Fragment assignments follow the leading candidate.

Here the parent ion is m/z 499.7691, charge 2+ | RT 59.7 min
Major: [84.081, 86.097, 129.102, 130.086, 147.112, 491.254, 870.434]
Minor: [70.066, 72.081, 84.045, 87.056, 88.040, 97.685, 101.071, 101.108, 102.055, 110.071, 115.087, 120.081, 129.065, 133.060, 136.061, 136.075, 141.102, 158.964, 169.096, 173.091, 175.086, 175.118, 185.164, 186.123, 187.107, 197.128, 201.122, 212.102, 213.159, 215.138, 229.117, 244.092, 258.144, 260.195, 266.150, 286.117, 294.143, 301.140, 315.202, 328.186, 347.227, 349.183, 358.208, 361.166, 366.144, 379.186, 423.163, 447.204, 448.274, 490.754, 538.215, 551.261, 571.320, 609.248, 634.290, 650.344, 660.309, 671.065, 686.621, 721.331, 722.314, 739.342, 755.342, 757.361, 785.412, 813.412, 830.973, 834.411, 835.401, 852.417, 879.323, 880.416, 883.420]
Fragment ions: {"y1": 147.112, "y2": 260.195, "y3": 347.227, "y4": 448.274, "y5": 650.344, "y6": 813.412, "y7": 870.434, "b2": 186.123, "b3": 349.183, "b4": 551.261, "b6": 739.342, "b7": 852.417, "y1-H2O": 129.102, "y1-NH3": 130.086, "b2-NH3": 169.096, "b5-H2O": 634.290, "b6-H2O": 721.331, "b6-NH3": 722.314, "b6-H2O 2+": 361.166, "b7-H2O": 834.411, "b7-NH3": 835.401, "a1": 101.108, "precursor-H2O 2+": 490.754, "precursor-NH3 2+": 491.254, "internal GYW[Oxidation]": 423.163, "Imm-K-NH3": 84.081, "Imm-L/I": 86.097, "Imm-Y": 136.075}
Best candidate: KGYW[Oxidation]TSLK
Match probability: 90%
Molecular formula: C47H71N11O13; Explained intensity: 69%; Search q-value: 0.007; Protein: Large ribosomal subunit protein bL32c (rpl32, P61847); Neutral mass: 997.524 Da; Residues the ladder does not order: none

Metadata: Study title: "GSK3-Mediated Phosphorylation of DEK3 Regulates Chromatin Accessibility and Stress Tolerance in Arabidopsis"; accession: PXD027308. Sample species: Arabidopsis thaliana. Sample conditions: material: seedling nuclei; time: 10 days old; genotype: DEK3 T313A-GFP (phospho-null); treatment: GFP immunoprecipitation; extract: anti-GFP pull-down of cross-linked nuclear extract. enzyme=trypsin. Spectra from Q Exactive, fragmentation method HCD.